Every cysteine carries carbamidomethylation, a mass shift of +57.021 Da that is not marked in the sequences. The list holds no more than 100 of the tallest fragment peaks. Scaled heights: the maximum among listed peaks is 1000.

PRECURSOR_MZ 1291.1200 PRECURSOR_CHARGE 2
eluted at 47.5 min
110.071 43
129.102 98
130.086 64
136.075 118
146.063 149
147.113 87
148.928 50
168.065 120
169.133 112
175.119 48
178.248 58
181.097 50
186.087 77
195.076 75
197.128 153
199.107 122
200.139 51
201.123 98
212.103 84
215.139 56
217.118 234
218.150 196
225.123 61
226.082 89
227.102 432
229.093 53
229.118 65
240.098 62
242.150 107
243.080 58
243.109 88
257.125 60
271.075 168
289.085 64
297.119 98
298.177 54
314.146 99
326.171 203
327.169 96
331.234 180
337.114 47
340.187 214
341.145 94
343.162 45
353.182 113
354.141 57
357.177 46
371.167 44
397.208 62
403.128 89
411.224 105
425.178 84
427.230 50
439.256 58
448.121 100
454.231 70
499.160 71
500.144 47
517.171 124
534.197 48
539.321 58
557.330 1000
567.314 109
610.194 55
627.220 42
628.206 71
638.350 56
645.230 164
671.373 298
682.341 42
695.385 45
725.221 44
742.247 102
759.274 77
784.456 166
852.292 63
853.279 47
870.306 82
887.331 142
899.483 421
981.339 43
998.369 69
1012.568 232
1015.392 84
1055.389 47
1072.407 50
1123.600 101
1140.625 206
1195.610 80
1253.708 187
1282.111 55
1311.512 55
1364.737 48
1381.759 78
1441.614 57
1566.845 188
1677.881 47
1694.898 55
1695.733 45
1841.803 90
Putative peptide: [Acetyl]-MDNNQNQQGQQLQIDLNPEIAK (secure)
Chemical formula: C106H173N33O40S
Error: +0.6 ppm
Share of listed intensity explained: 71%
Observed mass: 2580.225 Da
Stretches of unproven order: M1-D2, P18-E19
Assigned peaks: {"147.113": "y1+", "218.150": "y2+", "331.234": "y3+", "557.330": "y5+", "671.373": "y6+", "784.456": "y7+", "899.483": "y8+", "1012.568": "y9+", "1140.625": "y10+", "1253.708": "y11+", "1381.759": "y12+", "1566.845": "y14+", "1694.898": "y15+", "289.085": "b2+", "403.128": "b3+", "517.171": "b4+", "645.230": "b5+", "759.274": "b6+", "887.331": "b7+", "1015.392": "b8+", "1072.407": "b9+", "1441.614": "b12+", "129.102": "y1-H2O+", "130.086": "y1-NH3+", "200.139": "y2-H2O+", "201.123": "y2-NH3+", "539.321": "y5-H2O+", "1123.600": "y10-NH3+", "1364.737": "y12-NH3+", "1677.881": "y15-NH3+", "271.075": "b2-H2O+", "499.160": "b4-H2O+", "500.144": "b4-NH3+", "627.220": "b5-H2O+", "628.206": "b5-NH3+", "742.247": "b6-NH3+", "870.306": "b7-NH3+", "998.369": "b8-NH3+", "1055.389": "b9-NH3+", "1311.512": "b11-NH3+", "146.063": "a1+", "1282.111": "p-H2O++", "186.087": "int QG", "199.107": "int PE-CO", "212.103": "int NP", "227.102": "int PE", "229.093": "int NN", "229.118": "int ID", "242.150": "int QL", "243.109": "int NQ", "257.125": "int QQ", "314.146": "int QQG", "340.187": "int PEI", "341.145": "int NPE", "343.162": "int DLN", "357.177": "int QID", "371.167": "int QNQ", "411.224": "int PEIA", "427.230": "int GQQL", "454.231": "int LNPE"}

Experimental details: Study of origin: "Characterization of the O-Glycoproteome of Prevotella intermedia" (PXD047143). Sample source (organism): Prevotella intermedia ATCC 25611 = DSM 20706. The sample: strain: ATCC 25611. Protease: trypsin. Mass spectrometer used: Orbitrap Fusion Lumos.